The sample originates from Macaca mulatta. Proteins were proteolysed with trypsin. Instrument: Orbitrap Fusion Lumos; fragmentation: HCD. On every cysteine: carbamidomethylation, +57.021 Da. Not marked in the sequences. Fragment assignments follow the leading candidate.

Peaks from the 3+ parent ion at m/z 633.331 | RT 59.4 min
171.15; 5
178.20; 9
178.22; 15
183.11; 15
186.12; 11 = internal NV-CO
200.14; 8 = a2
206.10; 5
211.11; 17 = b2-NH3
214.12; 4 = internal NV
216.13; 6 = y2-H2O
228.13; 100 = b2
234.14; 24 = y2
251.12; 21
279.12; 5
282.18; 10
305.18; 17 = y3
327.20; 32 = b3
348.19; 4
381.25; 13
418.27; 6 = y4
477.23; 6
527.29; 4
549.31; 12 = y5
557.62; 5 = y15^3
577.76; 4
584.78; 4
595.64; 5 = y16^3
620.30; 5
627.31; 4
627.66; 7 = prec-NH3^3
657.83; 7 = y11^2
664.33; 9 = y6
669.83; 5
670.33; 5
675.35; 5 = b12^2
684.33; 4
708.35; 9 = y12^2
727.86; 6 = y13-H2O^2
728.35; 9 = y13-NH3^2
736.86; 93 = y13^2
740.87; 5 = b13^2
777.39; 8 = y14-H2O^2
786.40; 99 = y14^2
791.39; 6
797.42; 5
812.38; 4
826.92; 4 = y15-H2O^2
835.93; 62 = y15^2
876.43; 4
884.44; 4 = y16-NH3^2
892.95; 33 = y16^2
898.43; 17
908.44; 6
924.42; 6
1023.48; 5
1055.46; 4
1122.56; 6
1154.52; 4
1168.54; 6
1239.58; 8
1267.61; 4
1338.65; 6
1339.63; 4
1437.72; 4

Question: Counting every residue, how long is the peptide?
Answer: It has 17 residues.

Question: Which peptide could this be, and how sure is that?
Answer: LNVVGTHRIEDDMLASK
Match confidence: firm, 99%
Next best: none